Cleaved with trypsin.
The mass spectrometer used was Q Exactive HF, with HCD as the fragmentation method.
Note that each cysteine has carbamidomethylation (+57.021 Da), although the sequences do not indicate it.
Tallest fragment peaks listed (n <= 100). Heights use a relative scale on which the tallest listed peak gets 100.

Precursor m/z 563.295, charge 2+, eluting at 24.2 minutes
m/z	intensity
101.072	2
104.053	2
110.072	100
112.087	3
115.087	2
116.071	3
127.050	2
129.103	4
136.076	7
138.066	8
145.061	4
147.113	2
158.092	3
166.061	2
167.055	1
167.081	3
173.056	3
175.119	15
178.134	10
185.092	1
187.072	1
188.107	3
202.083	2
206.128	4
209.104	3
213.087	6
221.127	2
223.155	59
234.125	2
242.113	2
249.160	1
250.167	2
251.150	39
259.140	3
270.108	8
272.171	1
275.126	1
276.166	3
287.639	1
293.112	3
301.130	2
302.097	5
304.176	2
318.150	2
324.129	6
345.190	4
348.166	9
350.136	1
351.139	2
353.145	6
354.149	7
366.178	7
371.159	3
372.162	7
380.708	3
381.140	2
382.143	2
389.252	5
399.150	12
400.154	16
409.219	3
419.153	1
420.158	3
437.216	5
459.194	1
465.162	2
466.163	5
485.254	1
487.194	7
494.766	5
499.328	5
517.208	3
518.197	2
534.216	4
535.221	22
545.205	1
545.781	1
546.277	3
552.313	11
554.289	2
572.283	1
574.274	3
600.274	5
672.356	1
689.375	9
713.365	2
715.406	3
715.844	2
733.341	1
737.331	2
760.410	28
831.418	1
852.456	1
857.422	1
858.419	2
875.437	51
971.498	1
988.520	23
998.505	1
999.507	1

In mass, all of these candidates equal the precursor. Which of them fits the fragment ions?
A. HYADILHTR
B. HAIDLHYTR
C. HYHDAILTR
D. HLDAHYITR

Option D. Matched b and y ion counts: 9 for A, 8 for B, 7 for C and 17 for D.

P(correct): 0.99
Labelled peaks: Imm-H 110.072, Imm-R-NH3 112.087, Imm-Y 136.076, y1-NH3 158.092, y1 175.119, internal-DA 187.072, internal-AH 209.104, a2 223.155, b2 251.150, y2-NH3 259.140, y2 276.166, b5^2 287.639, internal-HY 301.130, internal-DAH 324.129, y5^2 345.190, b3-H2O 348.166, b3 366.178, y6^2 380.708, y3 389.252, a4 409.219, b4 437.216, internal-AHYI 485.254, internal-DAHY 487.194, y8^2 494.766, a5 546.277, y4 552.313, p-H2O^2 554.289, b5 574.274, y5 689.375, b6 737.331, y6 760.410, y7-H2O 857.422, y7-NH3 858.419, y7 875.437, y8-NH3 971.498, y8 988.520